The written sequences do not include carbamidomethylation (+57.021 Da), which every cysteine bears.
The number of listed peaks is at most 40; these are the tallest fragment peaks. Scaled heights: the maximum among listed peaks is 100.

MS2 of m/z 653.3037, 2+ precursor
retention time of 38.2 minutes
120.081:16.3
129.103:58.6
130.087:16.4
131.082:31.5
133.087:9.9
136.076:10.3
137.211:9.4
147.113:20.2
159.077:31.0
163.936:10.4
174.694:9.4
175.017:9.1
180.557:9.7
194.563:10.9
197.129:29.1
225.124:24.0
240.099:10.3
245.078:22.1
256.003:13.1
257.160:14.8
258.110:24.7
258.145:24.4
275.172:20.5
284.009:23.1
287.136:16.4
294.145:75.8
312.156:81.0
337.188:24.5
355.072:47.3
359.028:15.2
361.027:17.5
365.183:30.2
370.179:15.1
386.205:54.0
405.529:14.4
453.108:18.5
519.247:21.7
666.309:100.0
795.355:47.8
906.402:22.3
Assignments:
666.309	y5
312.156	b3
294.145	b3-18
129.103	y1-18
386.205	y3-18
795.355	y6
131.082	internal SA-28
159.077	internal SA
365.183	b4-18
197.129	a2
258.110	internal QE
258.145	y2-17
225.124	b2
245.078	internal DE
519.247	y4
275.172	y2
147.113	y1
130.087	y1-17
287.136	internal SAQ
120.081	imm(F)
257.160	y2-18
240.099	internal QE-18
Assignment: [-17.0265]-QISAQEFDEQK
Estimated confidence: near certain
PTMs: cyclisation to pyroglutamate on the N-terminus | Formula: C56H84N14O22 | Error: +3.4 ppm | Matched intensity: 73% | Measured neutral mass: 1304.593 Da | Order not fixed by the main ion series: Q1-I2, A4-Q5, D8-E9

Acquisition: Sample: Homo sapiens. The digest was prepared with trypsin. MS2 fragmentation method: HCD.